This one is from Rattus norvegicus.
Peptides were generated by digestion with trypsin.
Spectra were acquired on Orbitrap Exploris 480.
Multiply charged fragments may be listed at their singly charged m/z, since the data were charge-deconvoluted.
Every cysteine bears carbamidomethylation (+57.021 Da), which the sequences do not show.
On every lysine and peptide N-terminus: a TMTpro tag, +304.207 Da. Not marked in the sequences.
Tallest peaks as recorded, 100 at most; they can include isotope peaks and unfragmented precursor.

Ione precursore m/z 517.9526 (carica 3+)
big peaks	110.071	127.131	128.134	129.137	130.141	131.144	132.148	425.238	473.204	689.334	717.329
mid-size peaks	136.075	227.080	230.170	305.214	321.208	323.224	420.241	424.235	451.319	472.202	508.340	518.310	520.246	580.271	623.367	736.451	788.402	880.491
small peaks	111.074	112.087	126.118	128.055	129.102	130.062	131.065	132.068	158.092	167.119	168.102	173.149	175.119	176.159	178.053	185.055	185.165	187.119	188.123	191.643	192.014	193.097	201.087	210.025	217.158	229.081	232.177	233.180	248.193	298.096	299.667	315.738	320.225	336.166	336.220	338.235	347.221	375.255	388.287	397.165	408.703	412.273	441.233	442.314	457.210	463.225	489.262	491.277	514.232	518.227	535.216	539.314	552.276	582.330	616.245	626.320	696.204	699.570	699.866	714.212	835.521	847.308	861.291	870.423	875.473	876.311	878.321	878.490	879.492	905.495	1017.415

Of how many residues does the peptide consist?
A total of 8 residues.

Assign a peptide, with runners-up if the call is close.
#1 DCHVIDGK (firm)

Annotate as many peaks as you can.
Imm-H = 110.071, Imm-H 13C = 111.074, reporter ion = 126.118, reporter ion = 127.131, reporter ion = 128.134, reporter ion = 129.137, reporter ion = 130.141, reporter ion = 131.144, reporter ion = 132.148, int(CH) = 298.096, intact tag = 305.214, int(CHV) = 397.165, b4++ = 408.703, b1 = 420.241, y1 = 451.319, y2 = 508.340, a2 = 552.276, b2 = 580.271, y3 = 623.367, a3 = 689.334, b3 = 717.329, y4 = 736.451, y5 = 835.521

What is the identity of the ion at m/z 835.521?
The ion at m/z 835.521 is y5, corresponding to the last 5 residues (VIDGK), charge 1+.

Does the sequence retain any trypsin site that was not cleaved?
Zero.

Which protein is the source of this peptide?
Tubulin polymerization-promoting protein (Tppp, D3ZQL7), residues 81 to 88.